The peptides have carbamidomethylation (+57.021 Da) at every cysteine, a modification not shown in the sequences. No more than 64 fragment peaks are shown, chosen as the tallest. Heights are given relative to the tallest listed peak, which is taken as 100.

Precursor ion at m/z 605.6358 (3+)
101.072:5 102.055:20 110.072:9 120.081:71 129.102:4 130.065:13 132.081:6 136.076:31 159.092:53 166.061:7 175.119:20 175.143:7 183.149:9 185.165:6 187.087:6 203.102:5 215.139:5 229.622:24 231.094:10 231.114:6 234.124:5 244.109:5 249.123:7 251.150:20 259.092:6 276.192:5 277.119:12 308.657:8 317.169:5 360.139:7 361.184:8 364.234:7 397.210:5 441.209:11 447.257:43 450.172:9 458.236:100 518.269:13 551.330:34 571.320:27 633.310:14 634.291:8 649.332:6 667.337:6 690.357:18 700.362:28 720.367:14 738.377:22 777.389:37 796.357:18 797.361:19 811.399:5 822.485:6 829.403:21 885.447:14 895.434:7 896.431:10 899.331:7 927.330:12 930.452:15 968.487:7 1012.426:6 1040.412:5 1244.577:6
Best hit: IHLDTSAFTEELPGER (confidence 99%)
Modified residues: none
Monoisotopic mass: 1813.8846 Da
Precursor error: +0.5 ppm
Explained intensity: 51%
Bonds covered: 11 of 15
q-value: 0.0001
Species: Mus musculus
Measured neutral mass: 1813.886 Da
Ion assignments:
- 175.119: y1
- 361.184: y3
- 458.236: y4
- 229.622: y4^2
- 571.320: y5
- 700.362: y6
- 829.403: y7
- 930.452: y8
- 251.150: b2
- 364.234: b3
- 667.337: b6
- 738.377: b7
- 885.447: b8
- 1244.577: b11
- 441.209: y4-17
- 811.399: y7-18
- 649.332: b6-18
- 720.367: b7-18
- 968.487: b9-18
- 231.114: internal-FT-18
- 249.123: internal-FT
- 259.092: internal-EE
- 360.139: internal-TEE
- 397.210: internal-ELPG
- 102.055: imm. E
- 110.072: imm. H
- 120.081: imm. F

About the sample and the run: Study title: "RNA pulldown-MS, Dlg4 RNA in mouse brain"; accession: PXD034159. The sample was prepared from Mus musculus. Recorded for this sample: material: brain lysate; extract: RNA pulldown eluate (biotin elution). The peptides result from digestion with trypsin. The measurements were made on Q Exactive HF.